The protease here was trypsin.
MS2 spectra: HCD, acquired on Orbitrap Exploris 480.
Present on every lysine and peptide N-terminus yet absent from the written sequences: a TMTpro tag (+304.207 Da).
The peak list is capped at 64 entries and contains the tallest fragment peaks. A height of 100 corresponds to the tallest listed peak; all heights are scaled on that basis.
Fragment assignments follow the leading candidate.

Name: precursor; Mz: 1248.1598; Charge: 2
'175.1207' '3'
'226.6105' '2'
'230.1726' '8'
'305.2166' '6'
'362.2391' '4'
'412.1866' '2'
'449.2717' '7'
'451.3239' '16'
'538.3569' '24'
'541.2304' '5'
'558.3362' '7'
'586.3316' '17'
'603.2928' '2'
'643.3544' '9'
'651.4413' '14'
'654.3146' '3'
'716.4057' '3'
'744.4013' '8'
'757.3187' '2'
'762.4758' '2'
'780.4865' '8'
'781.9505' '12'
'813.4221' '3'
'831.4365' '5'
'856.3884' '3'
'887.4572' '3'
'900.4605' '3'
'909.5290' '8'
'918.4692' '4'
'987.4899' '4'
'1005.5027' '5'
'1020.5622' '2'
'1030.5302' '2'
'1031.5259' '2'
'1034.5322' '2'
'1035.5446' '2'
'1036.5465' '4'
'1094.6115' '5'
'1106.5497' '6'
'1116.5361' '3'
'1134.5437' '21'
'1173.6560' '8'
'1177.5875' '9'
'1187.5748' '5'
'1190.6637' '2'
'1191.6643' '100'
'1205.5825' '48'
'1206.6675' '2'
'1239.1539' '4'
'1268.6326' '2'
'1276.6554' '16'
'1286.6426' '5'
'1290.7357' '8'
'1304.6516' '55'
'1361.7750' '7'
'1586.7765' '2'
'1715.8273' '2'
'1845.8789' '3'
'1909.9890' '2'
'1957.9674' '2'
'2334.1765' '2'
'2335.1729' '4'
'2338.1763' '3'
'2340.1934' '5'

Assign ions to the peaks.
y1 +K = 451.3239; y2 +S = 538.3569; y3 +L = 651.4413; y4 +E = 780.4865; y5 +E = 909.5290; y7 +GQ = 1094.6115; y8 +P = 1191.6643; y9 +V = 1290.7357; y10 +A = 1361.7750; y16 = 1909.9890; b1 +G = 362.2391; b2 +S = 449.2717; b3 +H = 586.3316; b4 +G = 643.3544; b5 +T = 744.4013; b6 +S = 831.4365; b7 +S = 918.4692; b8 +S = 1005.5027; b9 +E = 1134.5437; b10 +A = 1205.5825; b10²⁺ = 603.2928; b11 +V = 1304.6516; b14 +PGQ = 1586.7765; b15 +E = 1715.8273; b17 +EL = 1957.9674; y4-H2O = 762.4758; y6-NH3 = 1020.5622; y8-H2O = 1173.6560; b6-H2O = 813.4221; b7-H2O = 900.4605; b8-H2O = 987.4899; b9-H2O = 1116.5361; b10-H2O = 1187.5748; b11-H2O = 1286.6426; a3 = 558.3362; a5 = 716.4057; a9 = 1106.5497; a10 = 1177.5875; a11 = 1276.6554; precursor-H2O²⁺ = 1239.1539; int(PGQE) = 412.1866; int(PGQEE) = 541.2304; int(PGQEEL) = 654.3146; tag ion = 305.2166

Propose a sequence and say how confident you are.
GSHGTSSSEAVPGQEELSK
Confidence in the match: 99%

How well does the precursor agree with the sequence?
The computed m/z is 1248.1471; the error is therefore +10.2 ppm.